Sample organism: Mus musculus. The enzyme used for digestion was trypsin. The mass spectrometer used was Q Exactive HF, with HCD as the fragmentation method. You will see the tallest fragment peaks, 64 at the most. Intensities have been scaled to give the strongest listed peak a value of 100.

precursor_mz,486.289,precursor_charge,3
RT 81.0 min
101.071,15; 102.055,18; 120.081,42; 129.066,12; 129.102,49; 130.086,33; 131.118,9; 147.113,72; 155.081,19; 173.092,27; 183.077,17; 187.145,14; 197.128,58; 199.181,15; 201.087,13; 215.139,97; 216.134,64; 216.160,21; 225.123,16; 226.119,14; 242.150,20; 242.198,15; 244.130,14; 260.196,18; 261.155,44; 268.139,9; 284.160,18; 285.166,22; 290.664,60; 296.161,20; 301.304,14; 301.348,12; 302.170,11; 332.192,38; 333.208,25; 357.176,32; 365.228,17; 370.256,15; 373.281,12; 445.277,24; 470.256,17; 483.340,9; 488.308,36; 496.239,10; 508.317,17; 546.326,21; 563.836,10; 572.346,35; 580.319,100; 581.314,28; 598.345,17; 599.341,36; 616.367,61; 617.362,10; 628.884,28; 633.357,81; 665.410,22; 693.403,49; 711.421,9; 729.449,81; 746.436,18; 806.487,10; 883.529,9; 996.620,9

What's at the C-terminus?
Lysine, symbol K.

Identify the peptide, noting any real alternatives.
EALQRIISTLANK
Posterior probability: 0.99

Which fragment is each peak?
imm. Q (101.071), a1 (102.055), y1-H2O (129.102), y1-NH3 (130.086), y1 (147.113), a2 (173.092), b2-H2O (183.077), int. TL-CO (187.145), int. TL-H2O (197.128), b2 (201.087), int. TL (215.139), int. LQ (242.150), y2-NH3 (244.130), y2 (261.155), int. IST-H2O (284.160), int. QR (285.166), b5-H2O++ (290.664), b3-H2O (296.161), int. IST (302.170), y3 (332.192), y4 (445.277), y9++ (508.317), y5 (546.326), y10-NH3++ (563.836), y10++ (572.346), b5-H2O (580.319), y11++ (628.884), y6 (633.357), b6-H2O (693.403), b6 (711.421), y7 (746.436), b7-H2O (806.487)

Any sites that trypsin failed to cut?
1 missed, following R5.

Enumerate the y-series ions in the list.
y1, y2, y3, y4, y5, y6, y7, y9, y10 and y11.

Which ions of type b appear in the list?
b2 and b6.

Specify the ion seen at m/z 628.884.
m/z 628.884, ion y11++, the last 11 residues (LQRIISTLANK), charge 2+.